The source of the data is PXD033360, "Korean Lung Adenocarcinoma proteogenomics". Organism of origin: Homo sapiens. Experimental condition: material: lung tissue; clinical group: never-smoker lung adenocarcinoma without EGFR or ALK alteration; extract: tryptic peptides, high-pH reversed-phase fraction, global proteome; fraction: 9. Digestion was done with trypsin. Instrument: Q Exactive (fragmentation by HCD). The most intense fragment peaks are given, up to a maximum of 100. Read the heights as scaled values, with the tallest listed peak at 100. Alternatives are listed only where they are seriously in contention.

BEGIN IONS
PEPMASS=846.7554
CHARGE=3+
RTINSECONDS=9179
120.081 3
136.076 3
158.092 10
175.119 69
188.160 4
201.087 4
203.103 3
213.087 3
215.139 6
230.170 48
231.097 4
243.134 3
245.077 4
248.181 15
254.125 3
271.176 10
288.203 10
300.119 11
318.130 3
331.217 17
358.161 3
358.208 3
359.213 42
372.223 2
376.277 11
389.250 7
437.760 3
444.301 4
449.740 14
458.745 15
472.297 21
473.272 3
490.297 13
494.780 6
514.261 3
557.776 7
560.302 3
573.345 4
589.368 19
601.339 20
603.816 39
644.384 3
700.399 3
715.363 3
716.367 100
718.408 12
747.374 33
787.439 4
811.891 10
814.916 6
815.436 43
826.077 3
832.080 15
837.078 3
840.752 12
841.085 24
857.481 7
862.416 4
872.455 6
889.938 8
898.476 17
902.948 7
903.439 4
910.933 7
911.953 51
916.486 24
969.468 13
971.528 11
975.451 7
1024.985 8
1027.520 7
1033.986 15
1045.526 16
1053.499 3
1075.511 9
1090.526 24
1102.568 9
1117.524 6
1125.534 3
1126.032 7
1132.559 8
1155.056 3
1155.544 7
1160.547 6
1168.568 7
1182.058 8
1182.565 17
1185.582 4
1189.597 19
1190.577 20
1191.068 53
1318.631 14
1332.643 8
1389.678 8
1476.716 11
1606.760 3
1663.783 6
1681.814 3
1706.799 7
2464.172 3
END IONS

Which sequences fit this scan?
[TMT6plex]-ELEDVTESAESMNREVTTLR
Chance of being right: 99%

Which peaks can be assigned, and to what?
716.367: b4; 175.119: y1; 911.953: y16^2+; 230.170: whole tag; 815.436: b5; 359.213: b1; 603.816: y10^2+; 747.374: y13^2+; 916.486: b6; 841.085: parent-17^3+; 1090.526: y19^2+; 472.297: b2; 601.339: b3; 1189.597: y10-17; 589.368: y5; 331.217: a1; 898.476: b6-18; 1182.565: b19^2+; 1045.526: b7; 1033.986: y18^2+; 1318.631: y11-17; 490.297: y4; 969.468: y17^2+; 718.408: y6; 840.752: parent-18^3+; 971.528: y8-17; 300.119: int TES-18; 1476.716: y13-17; 158.092: y1-17; 288.203: y2; 811.891: y14^2+; 271.176: y2-17; 1102.568: y9-17; 1075.511: b17^2+; 1332.643: b10; 1024.985: b16^2+; 1132.559: b8; 1389.678: y12-17; 389.250: y3; 1706.799: y15-17; 1126.032: b18^2+; 902.948: y16-18^2+; 975.451: b15^2+; 1027.520: b7-18; 857.481: y7-17; 910.933: b14^2+; 1117.524: b18-17^2+; 215.139: int TL; 494.780: y8^2+; 231.097: int TE; 245.077: int ED; 573.345: a3; 201.087: int AE; 787.439: a5; 1185.582: b9-18; 444.301: a2; 903.439: y16-17^2+; 862.416: y15^2+; 700.399: y6-18; 358.161: int LED; 243.134: int LE; 318.130: int TES; 560.302: y9^2+; 473.272: y4-17; 213.087: int TE-18; 437.760: y7^2+; 203.103: int TT; 372.223: y3-17

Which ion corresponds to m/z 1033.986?
mz=1033.986; ion=y18^2+; description=the last 18 residues (EDVTESAESMNREVTTLR), charge 2+

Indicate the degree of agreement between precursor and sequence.
Calculated m/z 846.7567 implies an error of -1.5 ppm.

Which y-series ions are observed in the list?
y1, y2, y3, y4, y5, y6, y7, y8, y9, y10, y13, y14, y15, y16, y17, y18 and y19.

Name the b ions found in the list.
b1, b2, b3, b4, b5, b6, b7, b8, b10, b14, b15, b16, b17, b18 and b19.